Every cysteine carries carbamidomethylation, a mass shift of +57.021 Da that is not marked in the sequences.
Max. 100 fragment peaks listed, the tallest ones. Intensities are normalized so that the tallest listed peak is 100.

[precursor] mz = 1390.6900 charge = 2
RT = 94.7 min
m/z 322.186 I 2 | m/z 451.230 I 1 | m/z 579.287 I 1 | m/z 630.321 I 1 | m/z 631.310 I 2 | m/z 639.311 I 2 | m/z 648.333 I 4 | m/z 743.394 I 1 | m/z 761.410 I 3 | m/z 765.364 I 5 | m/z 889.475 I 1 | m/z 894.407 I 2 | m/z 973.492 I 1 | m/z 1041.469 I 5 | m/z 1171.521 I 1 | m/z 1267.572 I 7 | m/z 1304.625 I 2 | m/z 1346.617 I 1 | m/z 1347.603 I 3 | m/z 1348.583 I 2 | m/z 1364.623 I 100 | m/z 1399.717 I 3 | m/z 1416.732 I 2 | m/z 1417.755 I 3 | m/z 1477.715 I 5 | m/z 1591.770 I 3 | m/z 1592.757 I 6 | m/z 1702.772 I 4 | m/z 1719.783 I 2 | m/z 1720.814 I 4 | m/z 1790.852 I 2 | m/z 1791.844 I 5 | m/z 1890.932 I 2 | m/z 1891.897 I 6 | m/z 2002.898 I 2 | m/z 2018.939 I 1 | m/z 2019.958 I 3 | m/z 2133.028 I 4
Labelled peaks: 322.186 is y2, 451.230 is y3, 579.287 is y4, 630.321 is b6-H2O, 631.310 is b6-NH3, 648.333 is b6, 761.410 is b7, 765.364 is y5, 889.475 is b8, 894.407 is y6, 973.492 is b9-NH3, 1041.469 is y7, 1267.572 is y9, 1346.617 is y10-H2O, 1347.603 is y10-NH3, 1364.623 is y10, 1399.717 is b13-NH3, 1416.732 is b13, 1477.715 is y11, 1591.770 is y12, 1702.772 is y13-NH3, 1719.783 is y13, 1790.852 is y14, 1791.844 is y14 13C, 1891.897 is y15, 2002.898 is y16-NH3, 2019.958 is y16, 2133.028 is y17
What it could be:
- GLYSQVLQTAQNIPPEFEWQEFR (0.99)
Modifications: none
Explained intensity: 88%
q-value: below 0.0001
Protein's organism: Sordaria macrospora
Neutral mass: 2779.365 Da
Stretches of unproven order: G1-V6, P15-E16, F22-R23

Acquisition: The material is from Sordaria macrospora. Proteins were digested with trypsin.